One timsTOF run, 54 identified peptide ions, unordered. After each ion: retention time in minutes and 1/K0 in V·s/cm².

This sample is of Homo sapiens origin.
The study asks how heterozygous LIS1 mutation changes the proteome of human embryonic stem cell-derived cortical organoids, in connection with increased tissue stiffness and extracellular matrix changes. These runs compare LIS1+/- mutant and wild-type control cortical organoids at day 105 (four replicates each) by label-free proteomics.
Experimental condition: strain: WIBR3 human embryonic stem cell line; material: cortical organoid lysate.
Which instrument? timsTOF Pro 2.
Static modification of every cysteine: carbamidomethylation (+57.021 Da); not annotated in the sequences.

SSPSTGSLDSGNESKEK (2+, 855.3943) RT 7.8 min; 1/K0 = 1.056
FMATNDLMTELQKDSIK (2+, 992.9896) RT 61.6 min; 1/K0 = 1.199
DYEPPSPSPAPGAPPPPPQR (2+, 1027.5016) RT 39.4 min; 1/K0 = 1.096
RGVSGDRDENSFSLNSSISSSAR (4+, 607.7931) RT 32.6 min; 1/K0 = 0.873
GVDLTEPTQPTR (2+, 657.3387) RT 28.9 min; 1/K0 = 0.903
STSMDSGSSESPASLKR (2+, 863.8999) RT 15.3 min; 1/K0 = 1.090
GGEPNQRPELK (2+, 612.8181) RT 8.2 min; 1/K0 = 0.859
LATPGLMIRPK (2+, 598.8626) RT 37.1 min; 1/K0 = 0.929
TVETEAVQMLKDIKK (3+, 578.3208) RT 52.2 min; 1/K0 = 0.794
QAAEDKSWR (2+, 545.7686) RT 4.2 min; 1/K0 = 0.845
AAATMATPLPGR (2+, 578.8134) RT 29.6 min; 1/K0 = 0.855
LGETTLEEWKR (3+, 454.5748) RT 35.0 min; 1/K0 = 0.733
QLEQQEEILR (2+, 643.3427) RT 30.9 min; 1/K0 = 0.918
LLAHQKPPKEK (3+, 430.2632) RT 4.0 min; 1/K0 = 0.720
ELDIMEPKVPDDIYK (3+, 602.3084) RT 58.6 min; 1/K0 = 0.882
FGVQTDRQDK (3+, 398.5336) RT 8.7 min; 1/K0 = 0.670
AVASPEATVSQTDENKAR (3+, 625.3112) RT 17.1 min; 1/K0 = 0.857
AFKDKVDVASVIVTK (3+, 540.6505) RT 42.3 min; 1/K0 = 0.774
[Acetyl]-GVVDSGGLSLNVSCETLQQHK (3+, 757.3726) RT 51.1 min; 1/K0 = 0.945
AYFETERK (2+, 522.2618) RT 9.4 min; 1/K0 = 0.835
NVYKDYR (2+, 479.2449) RT 7.0 min; 1/K0 = 0.814
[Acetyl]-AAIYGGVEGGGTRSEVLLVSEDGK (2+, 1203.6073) RT 63.0 min; 1/K0 = 1.311
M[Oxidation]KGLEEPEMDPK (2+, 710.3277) RT 20.3 min; 1/K0 = 0.939
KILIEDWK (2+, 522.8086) RT 36.9 min; 1/K0 = 0.838
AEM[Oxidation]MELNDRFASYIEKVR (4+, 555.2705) RT 54.9 min; 1/K0 = 0.811
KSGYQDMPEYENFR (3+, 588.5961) RT 36.1 min; 1/K0 = 0.800
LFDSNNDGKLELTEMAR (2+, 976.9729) RT 51.8 min; 1/K0 = 1.102
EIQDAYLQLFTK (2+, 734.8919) RT 68.2 min; 1/K0 = 0.959
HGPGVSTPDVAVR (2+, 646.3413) RT 23.2 min; 1/K0 = 0.925
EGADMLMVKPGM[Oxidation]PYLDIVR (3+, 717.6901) RT 65.6 min; 1/K0 = 0.856
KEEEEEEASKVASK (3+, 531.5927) RT 7.3 min; 1/K0 = 0.800
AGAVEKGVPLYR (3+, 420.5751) RT 22.9 min; 1/K0 = 0.724
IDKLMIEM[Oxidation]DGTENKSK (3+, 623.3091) RT 21.0 min; 1/K0 = 0.851
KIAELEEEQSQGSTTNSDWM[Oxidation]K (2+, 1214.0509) RT 32.0 min; 1/K0 = 1.200
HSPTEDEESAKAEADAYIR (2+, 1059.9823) RT 34.1 min; 1/K0 = 1.181
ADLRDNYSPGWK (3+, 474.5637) RT 29.8 min; 1/K0 = 0.720
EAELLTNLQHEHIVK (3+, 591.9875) RT 43.7 min; 1/K0 = 0.830
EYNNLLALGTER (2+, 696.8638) RT 52.1 min; 1/K0 = 0.946
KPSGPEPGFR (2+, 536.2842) RT 9.8 min; 1/K0 = 0.851
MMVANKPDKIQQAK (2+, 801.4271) RT 12.3 min; 1/K0 = 1.030
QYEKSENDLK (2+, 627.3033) RT 4.2 min; 1/K0 = 0.935
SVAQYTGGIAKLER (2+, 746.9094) RT 36.5 min; 1/K0 = 1.002
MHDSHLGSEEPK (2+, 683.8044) RT 7.0 min; 1/K0 = 0.938
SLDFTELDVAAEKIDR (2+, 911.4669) RT 63.2 min; 1/K0 = 1.123
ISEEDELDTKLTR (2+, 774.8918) RT 32.4 min; 1/K0 = 1.011
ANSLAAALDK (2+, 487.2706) RT 27.7 min; 1/K0 = 0.805
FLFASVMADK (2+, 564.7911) RT 59.7 min; 1/K0 = 0.858
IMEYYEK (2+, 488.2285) RT 21.6 min; 1/K0 = 0.809
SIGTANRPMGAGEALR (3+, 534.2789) RT 23.7 min; 1/K0 = 0.773
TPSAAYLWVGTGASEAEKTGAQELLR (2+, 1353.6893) RT 67.4 min; 1/K0 = 1.354
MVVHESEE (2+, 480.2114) RT 9.6 min; 1/K0 = 0.790
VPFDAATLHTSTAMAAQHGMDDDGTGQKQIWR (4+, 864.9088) RT 53.0 min; 1/K0 = 1.000
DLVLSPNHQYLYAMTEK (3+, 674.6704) RT 57.5 min; 1/K0 = 0.883
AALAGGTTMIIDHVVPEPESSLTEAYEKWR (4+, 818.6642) RT 78.2 min; 1/K0 = 1.046